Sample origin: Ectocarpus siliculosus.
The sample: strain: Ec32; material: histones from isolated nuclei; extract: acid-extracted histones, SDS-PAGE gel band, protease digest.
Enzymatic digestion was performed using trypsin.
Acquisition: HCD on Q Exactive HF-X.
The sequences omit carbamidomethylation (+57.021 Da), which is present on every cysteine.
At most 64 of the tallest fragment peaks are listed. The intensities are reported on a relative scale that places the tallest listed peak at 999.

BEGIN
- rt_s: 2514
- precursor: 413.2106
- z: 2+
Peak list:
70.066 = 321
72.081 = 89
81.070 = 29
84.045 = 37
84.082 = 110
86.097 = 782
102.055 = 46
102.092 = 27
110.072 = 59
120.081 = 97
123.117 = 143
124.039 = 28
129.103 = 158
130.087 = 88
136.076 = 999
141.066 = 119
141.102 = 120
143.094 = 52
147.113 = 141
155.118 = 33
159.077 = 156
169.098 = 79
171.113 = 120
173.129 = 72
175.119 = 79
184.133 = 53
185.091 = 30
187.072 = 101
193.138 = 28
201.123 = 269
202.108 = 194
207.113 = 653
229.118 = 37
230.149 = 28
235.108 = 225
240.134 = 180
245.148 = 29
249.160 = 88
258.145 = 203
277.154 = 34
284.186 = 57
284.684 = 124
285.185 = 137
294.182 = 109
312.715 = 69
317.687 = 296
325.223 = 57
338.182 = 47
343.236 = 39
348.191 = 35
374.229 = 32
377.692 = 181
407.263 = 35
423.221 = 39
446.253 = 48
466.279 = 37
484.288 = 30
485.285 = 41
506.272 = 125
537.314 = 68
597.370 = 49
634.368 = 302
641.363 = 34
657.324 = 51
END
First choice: APSFFEK (strong)
Modified residues: none
Formula: C40H56N8O11
Theoretical neutral mass: 824.4069 Da
Cleavages seen: 4 of 6
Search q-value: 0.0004
Protein: HIG1 domain-containing protein (Esi_0012_0078, D8LDH4)
Residues: 8-14
Observed mass: 824.407 Da
Order not fixed by the main ion series: S3-F4, F5-E6
Fragment matches:
70.07	immonium P
84.05	immonium E-H2O
84.08	immonium K-NH3
102.06	immonium E
120.08	immonium F
129.10	y1-H2O
130.09	y1-NH3
141.10	a2
147.11	y1
169.10	b2
258.15	y2-H2O
377.69	y6++
423.22	y3
657.32	y5
Likely co-fragmented peptide: AYLGSLPAYRK (3+, m/z 413.57): b2 235.11, b3 348.19, y3 466.28, y4 537.31, y5 634.37